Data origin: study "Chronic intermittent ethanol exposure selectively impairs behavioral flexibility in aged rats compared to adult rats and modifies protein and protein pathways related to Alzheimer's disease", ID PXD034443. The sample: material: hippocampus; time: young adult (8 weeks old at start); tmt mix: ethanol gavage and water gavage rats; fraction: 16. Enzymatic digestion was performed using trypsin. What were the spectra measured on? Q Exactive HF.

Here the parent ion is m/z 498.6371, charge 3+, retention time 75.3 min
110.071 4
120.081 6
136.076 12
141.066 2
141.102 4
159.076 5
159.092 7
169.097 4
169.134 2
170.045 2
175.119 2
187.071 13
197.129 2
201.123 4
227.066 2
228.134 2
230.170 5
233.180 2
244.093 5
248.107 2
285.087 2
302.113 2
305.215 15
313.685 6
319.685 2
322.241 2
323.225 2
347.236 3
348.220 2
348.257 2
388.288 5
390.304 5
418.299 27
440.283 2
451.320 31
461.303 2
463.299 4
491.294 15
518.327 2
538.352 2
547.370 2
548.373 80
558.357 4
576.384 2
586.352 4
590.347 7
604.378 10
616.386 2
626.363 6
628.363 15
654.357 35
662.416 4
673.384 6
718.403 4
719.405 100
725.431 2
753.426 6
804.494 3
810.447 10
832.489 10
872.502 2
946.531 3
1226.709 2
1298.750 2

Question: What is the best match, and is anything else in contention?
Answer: [TMTpro]-LWDINPK[TMTpro]
Conf.: very strong, 99%

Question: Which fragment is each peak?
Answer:
159.092 → immonium W
228.134 → int IN
302.113 → int WD
305.215 → cleaved tag
390.304 → a1
418.299 → b1
451.320 → y1
548.373 → y2
576.384 → a2
604.378 → b2
662.416 → y3
719.405 → b3
804.494 → a4
832.489 → b4
946.531 → b5